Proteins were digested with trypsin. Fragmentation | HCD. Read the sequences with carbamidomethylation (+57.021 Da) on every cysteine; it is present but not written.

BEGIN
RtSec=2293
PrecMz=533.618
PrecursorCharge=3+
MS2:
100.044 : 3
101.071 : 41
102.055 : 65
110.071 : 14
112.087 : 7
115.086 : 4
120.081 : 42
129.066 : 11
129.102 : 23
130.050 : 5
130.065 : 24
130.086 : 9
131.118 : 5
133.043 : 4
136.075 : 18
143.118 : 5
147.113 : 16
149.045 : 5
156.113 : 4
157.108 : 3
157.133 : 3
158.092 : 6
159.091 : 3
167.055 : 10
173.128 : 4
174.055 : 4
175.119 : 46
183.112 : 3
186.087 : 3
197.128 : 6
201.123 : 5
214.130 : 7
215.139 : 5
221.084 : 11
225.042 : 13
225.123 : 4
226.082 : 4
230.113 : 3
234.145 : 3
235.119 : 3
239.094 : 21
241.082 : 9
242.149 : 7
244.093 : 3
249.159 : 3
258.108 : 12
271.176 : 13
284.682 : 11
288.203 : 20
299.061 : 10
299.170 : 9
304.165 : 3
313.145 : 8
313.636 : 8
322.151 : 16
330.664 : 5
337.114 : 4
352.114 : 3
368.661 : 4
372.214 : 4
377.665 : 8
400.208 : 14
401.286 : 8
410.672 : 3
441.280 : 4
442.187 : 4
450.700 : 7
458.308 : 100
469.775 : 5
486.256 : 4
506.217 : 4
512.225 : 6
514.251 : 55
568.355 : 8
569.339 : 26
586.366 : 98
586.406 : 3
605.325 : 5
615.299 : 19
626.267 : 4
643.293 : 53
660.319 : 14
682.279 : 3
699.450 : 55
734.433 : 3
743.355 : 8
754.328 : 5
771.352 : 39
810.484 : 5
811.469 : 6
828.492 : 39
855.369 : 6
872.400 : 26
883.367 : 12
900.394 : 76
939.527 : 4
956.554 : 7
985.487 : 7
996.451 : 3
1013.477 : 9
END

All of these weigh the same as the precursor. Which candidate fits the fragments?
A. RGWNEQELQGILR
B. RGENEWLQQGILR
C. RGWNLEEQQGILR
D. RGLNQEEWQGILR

Chosen: A (RGWNEQELQGILR).

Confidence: 99%
Peaks accounted for: 101.071: imm Q, 102.055: imm E, 112.087: imm R-NH3, 157.108: y1-H2O, 158.092: y1-NH3, 159.091: imm W, 175.119: y1, 186.087: internal QG, 214.130: b2, 226.082: internal NE-H2O, 230.113: internal EQ-CO, 242.149: internal LQ, 244.093: internal NE, 258.108: internal EQ, 271.176: y2-NH3, 288.203: y2, 299.170: internal LQG, 313.145: b5-H2O^2, 313.636: b5-NH3^2, 322.151: b5^2, 372.214: a3, 377.665: b6-NH3^2, 400.208: b3, 401.286: y3, 441.280: y4-NH3, 442.187: b7-NH3^2, 450.700: b7^2, 458.308: y4, 469.775: y8-H2O^2, 486.256: a4, 514.251: b4, 569.339: y5-NH3, 586.366: y5, 615.299: a5, 626.267: b5-NH3, 643.293: b5, 699.450: y6, 743.355: a6, 754.328: b6-NH3, 771.352: b6, 810.484: y7-H2O, 811.469: y7-NH3, 828.492: y7, 872.400: a7, 883.367: b7-NH3, 900.394: b7, 939.527: y8-NH3, 956.554: y8, 985.487: a8, 996.451: b8-NH3, 1013.477: b8